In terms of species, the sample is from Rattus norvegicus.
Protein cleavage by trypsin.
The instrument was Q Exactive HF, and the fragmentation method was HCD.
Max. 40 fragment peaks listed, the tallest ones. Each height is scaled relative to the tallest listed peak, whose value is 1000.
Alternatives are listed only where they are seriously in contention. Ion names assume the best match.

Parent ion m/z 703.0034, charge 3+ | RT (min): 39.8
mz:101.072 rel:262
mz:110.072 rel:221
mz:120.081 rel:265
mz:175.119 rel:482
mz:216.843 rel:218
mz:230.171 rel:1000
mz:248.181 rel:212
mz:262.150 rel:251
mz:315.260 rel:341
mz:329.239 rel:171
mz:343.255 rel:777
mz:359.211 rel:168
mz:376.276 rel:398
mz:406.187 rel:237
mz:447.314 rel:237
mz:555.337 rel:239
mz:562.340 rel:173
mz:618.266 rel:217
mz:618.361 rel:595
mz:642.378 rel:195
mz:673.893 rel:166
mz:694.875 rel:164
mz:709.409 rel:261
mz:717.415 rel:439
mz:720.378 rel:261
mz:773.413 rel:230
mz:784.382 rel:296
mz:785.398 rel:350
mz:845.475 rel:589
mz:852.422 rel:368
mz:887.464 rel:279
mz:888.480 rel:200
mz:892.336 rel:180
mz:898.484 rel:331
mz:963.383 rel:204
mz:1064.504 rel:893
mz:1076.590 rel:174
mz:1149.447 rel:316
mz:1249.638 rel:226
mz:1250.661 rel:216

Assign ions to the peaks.
y1 +R 175.119; y3 +AC(cam) 406.187; y5 +PN(deam) 618.266; y7 +C(cam)N 892.336; y8 +A 963.383; y10 +GE 1149.447; b5 717.415; b6 +Q 845.475; imm. Q 101.072; imm. F 120.081; intact tag 230.171

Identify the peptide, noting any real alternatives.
{"(tmt)-SPFGVQIGEAC(cam)NPN(deam)AC(cam)R": 0.95}

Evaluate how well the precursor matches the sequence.
Theoretical m/z 703.0015; mass error +2.8 ppm.

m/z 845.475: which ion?
m/z 845.475 is identified as b6, representing the first 6 residues (SPFGVQ), charge 1+.